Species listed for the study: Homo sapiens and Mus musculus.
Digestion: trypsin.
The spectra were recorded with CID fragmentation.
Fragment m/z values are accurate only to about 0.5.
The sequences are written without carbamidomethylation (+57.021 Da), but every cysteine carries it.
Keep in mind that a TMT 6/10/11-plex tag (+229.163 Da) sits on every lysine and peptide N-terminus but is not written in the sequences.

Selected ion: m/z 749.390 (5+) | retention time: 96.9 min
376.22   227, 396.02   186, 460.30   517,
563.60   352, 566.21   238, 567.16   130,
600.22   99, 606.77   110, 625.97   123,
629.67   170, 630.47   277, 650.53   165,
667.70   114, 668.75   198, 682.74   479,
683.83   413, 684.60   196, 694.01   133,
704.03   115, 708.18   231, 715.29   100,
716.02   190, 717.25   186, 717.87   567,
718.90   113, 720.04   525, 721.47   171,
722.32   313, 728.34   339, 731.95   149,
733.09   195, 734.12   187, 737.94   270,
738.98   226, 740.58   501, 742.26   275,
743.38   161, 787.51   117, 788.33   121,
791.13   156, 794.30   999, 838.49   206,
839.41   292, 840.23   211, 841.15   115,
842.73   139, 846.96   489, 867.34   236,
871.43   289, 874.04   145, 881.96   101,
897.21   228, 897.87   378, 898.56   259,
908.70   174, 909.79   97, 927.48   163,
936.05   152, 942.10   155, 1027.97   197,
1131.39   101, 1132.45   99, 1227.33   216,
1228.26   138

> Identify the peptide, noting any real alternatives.
EESYESSGEHESLTMESLKPDEGKK
Reliability: 99%

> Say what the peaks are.
y1 376.22
a2 or y4(2+) 460.30
b10(2+) 682.74
b12(2+) 791.13
b13-H2O(2+) 838.49
b5 867.34
b14(2+) 897.87
b16(2+) 1027.97
y6 1131.39
b9 1227.33
b9 13C 1228.26

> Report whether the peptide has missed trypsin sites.
1 in total, after K24.

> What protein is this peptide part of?
Microtubule-associated protein 2 (Map2, P20357, Mus musculus), residues 1134 to 1158.

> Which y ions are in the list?
y1 and y6.